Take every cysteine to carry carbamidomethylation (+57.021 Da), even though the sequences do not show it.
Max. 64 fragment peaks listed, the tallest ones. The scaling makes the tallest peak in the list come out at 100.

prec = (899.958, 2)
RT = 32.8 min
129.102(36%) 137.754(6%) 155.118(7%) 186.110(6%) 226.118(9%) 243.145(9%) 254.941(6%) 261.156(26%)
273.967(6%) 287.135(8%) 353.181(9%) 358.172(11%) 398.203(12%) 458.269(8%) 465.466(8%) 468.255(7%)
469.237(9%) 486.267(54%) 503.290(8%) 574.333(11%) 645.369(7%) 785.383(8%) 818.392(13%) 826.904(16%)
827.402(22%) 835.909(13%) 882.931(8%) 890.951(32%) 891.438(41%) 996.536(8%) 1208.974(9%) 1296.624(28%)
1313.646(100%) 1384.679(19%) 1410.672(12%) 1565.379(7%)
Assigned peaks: {"261.156": "y2", "503.290": "y4", "574.333": "y5", "645.369": "y6", "1313.646": "y12", "1384.679": "y13", "785.383": "y15^2+", "835.909": "y16^2+", "486.267": "b5", "1296.624": "b13", "1410.672": "b14", "826.904": "b16^2+", "129.102": "y1-H2O", "243.145": "y2-H2O", "827.402": "y16-NH3^2+", "398.203": "b4-NH3", "468.255": "b5-H2O", "469.237": "b5-NH3", "818.392": "b16-NH3^2+", "458.269": "a5", "890.951": "parent-H2O^2+", "891.438": "parent-NH3^2+", "226.118": "internal-APG", "287.135": "internal-TGQ", "358.172": "internal-TGQA"}
What it could be: {"KTGQAPGYSYTAANKNK": 0.99}
Modifications: none | Molecular formula: C78H123N23O26 | Intensity explained: 87% | Cleavages seen: 10 of 16 | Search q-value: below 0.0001 | Protein match: Cytochrome c (CYCS, P99999) | Order taken from the database: G3-Q4, P6-T11

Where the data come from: Organisms in this study: Homo sapiens and Mus musculus. Proteins were subjected to digestion with trypsin. The mass spectrometer used for acquisition was Q Exactive.